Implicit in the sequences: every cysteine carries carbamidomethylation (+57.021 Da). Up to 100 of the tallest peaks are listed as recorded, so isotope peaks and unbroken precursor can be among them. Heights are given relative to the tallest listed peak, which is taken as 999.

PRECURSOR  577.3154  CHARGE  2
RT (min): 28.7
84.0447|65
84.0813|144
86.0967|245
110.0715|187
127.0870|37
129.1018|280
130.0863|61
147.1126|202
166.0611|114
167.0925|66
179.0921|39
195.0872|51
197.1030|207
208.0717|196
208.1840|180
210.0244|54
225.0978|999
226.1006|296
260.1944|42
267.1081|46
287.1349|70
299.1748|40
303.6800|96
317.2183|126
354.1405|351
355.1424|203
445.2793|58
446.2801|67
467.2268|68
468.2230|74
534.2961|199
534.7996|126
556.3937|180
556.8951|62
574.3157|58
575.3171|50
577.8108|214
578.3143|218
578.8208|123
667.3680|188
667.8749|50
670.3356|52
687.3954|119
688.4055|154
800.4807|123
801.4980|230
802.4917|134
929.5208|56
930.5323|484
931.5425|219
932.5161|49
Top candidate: SHEIIEQGLK
Posterior probability: 99%
Modified residues: none
Chemical formula: C50H84N14O17
Monoisotopic mass: 1152.6139 Da
Mass error: +2.0 ppm
Intensity explained: 48%
Cleavages seen: 8 of 9
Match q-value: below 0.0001
Stretches of unproven order: S1-H2
Marked peaks:
mz,ion
84.0447,immonium E-H2O
84.0813,immonium K-NH3
86.0967,immonium L/I
110.0715,immonium H
129.1018,y1-H2O
130.0863,y1-NH3
147.1126,y1
197.1030,a2
225.0978,b2
226.1006,b2 isotope
260.1944,y2
267.1081,int. HE
317.2183,y3
354.1405,b3
445.2793,y4
467.2268,b4
574.3157,y5
687.3954,y6
800.4807,y7
929.5208,y8

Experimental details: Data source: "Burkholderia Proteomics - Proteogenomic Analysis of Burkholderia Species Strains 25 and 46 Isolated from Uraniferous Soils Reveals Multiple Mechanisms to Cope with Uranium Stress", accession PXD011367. Organism: Burkholderia sp. H5.7(2011). Sample details: strain: SRS-46; genome: SAMN08567954; material: cells; treatment: untreated (no uranium); dose: 0 µM uranium; time: 1 day; medium: 4 M medium with 0.04% yeast extract. Proteolytic enzyme: trypsin. Instrument: Q Exactive.